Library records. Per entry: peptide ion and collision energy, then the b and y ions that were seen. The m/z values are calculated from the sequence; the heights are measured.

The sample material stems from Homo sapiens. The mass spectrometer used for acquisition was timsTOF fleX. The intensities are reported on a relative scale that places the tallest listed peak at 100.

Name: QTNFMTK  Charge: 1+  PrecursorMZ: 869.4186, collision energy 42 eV
- 344.156=79 "b3"
- 379.201=64 "y3"
- 491.225=73 "b4"
- 526.269=79 "y4"
- 622.265=85 "b5"
- 640.312=100 "y5"
- 723.313=14 "b6"
- 741.360=58 "y6"

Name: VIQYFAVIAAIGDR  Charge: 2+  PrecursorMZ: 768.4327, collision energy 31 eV
- 213.160=83 "b2"
- 341.218=73 "b3"
- 347.167=47 "y3"
- 460.251=100 "y4"
- 504.282=38 "b4"
- 531.289=55 "y5"
- 602.326=29 "y6"
- 651.350=56 "b5"
- 715.410=42 "y7"
- 722.387=44 "b6"
- 814.478=7 "y8"
- 821.456=20 "b7"
- 885.515=55 "y9"
- 934.540=35 "b8"
- 1005.577=37 "b9"
- 1032.584=31 "y10"
- 1076.614=52 "b10"
- 1189.698=54 "b11"
- 1195.647=40 "y11"
- 1323.706=23 "y12"

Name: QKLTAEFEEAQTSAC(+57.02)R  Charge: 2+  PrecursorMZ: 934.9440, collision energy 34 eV
- 370.245=80 "b3"
- 542.330=55 "b5"
- 594.266=100 "y5"
- 1076.526=9 "b9"
- 1499.643=36 "y13"
- 1612.727=72 "y14"

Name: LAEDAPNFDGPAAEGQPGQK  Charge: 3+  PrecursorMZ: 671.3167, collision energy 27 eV
- 407.706=100 "y8(2+)"
- 429.246=48 "y4"
- 491.751=47 "y10(2+)"
- 500.235=35 "b5"
- 577.775=52 "y12(2+)"
- 614.326=36 "y6"
- 711.331=18 "b7"
- 743.368=22 "y7"
- 756.857=39 "y15(2+)"
- 814.405=31 "y8"
- 858.399=34 "b8"
- 885.442=24 "y9"
- 914.411=39 "y18(2+)"
- 973.426=11 "b9"
- 982.495=22 "y10"
- 1030.448=21 "b10"
- 1039.517=23 "y11"
- 1127.500=15 "b11"
- 1269.575=17 "b13"

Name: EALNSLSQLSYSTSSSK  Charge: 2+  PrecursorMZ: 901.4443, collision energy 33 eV
- 408.209=53 "y4"
- 428.214=76 "b4"
- 515.246=91 "b5"
- 596.289=54 "y6"
- 759.352=53 "y7"
- 846.384=58 "y8"
- 956.505=28 "b9"
- 959.468=60 "y9"
- 1043.537=100 "b10"
- 1174.559=40 "y11"
- 1206.600=77 "b11"
- 1287.643=75 "y12"